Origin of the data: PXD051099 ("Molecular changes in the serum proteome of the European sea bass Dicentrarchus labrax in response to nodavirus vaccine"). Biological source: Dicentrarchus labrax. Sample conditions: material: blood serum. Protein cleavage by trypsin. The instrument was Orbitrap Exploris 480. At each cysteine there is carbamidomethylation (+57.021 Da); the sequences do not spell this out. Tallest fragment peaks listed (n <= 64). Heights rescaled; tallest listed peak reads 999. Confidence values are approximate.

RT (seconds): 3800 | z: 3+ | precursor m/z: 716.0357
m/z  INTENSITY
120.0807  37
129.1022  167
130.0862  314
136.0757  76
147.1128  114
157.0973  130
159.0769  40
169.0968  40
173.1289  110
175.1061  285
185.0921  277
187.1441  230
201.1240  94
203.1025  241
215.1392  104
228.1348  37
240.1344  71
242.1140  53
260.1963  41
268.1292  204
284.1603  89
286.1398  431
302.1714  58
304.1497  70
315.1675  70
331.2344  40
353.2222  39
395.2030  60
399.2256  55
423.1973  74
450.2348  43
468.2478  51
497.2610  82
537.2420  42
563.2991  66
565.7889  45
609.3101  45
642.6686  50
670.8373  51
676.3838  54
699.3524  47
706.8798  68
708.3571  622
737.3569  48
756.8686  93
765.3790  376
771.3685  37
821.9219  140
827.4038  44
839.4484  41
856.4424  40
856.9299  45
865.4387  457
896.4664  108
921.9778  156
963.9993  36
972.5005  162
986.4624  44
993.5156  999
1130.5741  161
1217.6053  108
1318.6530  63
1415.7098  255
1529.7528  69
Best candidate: TTTLSINPTSHPGYLTTWR
Posterior probability: 99%
Next best: n/a
Mods: none
Matched intensity: 78%
Cleavages seen: 14 of 18
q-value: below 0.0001
From protein: Sex hormone-binding globulin (shbg, Q5MNV9)
Protein positions: 322-340
Taxon: Dicentrarchus labrax
Precursor neutral mass: 2145.085 Da
Fragment annotation: 136.0757 [immonium Y], 173.1289 [int(LS-CO)], 175.1061 [a2], 185.0921 [b2-H2O], 187.1441 [int(TL-CO)], 201.1240 [int(LS)], 203.1025 [b2], 215.1392 [int(TL)], 228.1348 [int(IN)], 284.1603 [int(TLS-H2O)], 286.1398 [b3-H2O], 302.1714 [int(TLS)], 304.1497 [b3], 315.1675 [int(SIN)], 399.2256 [b4-H2O], 423.1973 [int(PTSH)], 497.2610 [y8²⁺], 563.2991 [y4], 565.7889 [y9²⁺], 609.3101 [y10²⁺], 676.3838 [y5], 699.3524 [y12-H2O²⁺], 708.3571 [y12²⁺], 756.8686 [y13-NH3²⁺], 765.3790 [y13²⁺], 821.9219 [y14²⁺], 839.4484 [y6], 856.9299 [y15-NH3²⁺], 865.4387 [y15²⁺], 896.4664 [y7], 921.9778 [y16²⁺], 963.9993 [y17-NH3²⁺], 972.5005 [y17²⁺], 993.5156 [y8], 1130.5741 [y9], 1217.6053 [y10], 1318.6530 [y11], 1415.7098 [y12], 1529.7528 [y13]